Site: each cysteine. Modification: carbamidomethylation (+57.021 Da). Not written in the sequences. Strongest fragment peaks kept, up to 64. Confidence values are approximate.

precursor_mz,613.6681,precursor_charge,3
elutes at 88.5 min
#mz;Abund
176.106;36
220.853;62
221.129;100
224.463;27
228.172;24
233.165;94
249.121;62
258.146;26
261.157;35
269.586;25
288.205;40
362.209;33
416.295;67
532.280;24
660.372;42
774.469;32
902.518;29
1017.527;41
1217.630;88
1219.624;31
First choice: IFTFLSLDEIEDIRK
How sure: 0.90
Modifications: none; Formula: C85H135N19O26; Calculated mass: 1837.9826 Da; Error: -0.1 ppm; Matched intensity: 61%; Backbone bonds with an ion: 6 of 14; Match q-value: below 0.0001; Source protein: Tyrosine--tRNA ligase (tyrS, Q04I74); Protein positions: 268-282; Protein's organism: Streptococcus pneumoniae; Neutral mass: 1837.982 Da; Residues whose order the peaks leave open: I1-F2, F4-L5, S6-L7, D8-I10, E11-D12, I13-K15
Peaks accounted for: 221.129 -> internal FT-CO, 233.165 -> a2+, 249.121 -> internal FT, 261.157 -> b2+, 362.209 -> b3+, 416.295 -> y3+, 660.372 -> y5+, 1017.527 -> y8+, 1217.630 -> y10+

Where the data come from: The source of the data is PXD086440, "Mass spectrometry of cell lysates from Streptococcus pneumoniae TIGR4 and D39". Species listed for the study: Streptococcus pneumoniae TIGR4 and Streptococcus pneumoniae D39. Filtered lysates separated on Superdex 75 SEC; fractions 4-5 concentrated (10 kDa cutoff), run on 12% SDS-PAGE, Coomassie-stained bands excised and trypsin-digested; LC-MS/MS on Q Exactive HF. Protein digestion was performed with trypsin. Instrument: Q Exactive HF.